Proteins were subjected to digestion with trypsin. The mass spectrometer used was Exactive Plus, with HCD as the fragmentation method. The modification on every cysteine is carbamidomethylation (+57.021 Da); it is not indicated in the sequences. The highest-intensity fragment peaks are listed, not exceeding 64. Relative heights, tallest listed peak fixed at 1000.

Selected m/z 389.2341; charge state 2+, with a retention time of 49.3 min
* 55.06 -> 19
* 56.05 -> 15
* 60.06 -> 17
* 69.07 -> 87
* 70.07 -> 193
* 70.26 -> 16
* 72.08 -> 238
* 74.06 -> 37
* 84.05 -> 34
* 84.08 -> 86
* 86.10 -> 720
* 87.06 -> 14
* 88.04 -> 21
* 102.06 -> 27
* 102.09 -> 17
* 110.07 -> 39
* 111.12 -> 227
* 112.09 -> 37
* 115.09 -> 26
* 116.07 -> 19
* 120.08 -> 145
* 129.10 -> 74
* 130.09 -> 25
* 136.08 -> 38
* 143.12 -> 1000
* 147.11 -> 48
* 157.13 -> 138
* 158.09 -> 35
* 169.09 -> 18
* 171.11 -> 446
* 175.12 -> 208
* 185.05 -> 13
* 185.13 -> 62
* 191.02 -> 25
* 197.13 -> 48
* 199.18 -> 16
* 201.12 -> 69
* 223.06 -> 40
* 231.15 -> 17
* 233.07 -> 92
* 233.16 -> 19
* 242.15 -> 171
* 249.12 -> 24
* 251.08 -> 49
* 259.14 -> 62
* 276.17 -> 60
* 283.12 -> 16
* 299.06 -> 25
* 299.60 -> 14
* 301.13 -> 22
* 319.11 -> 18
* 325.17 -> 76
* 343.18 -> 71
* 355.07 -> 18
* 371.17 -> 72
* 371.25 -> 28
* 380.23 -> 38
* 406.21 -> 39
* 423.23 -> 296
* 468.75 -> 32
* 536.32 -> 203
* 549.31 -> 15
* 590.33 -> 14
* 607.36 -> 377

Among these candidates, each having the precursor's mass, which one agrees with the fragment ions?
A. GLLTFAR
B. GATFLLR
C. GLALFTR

C
Matched b and y ions: 3 for A, 1 for B and 7 for C.

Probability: 0.98
Fragment assignments:
143.12: a2
86.10: Imm-L/I
171.11: b2
607.36: y5
423.23: y3
175.12: y1
536.32: y4
242.15: b3
120.08: Imm-F
157.13: internal-LA-CO
185.13: internal-LA
259.14: y2-NH3
276.17: y2
406.21: y3-NH3
380.23: p-H2O²⁺
74.06: Imm-T
112.09: Imm-R-NH3
158.09: y1-NH3
249.12: internal-FT
590.33: y5-NH3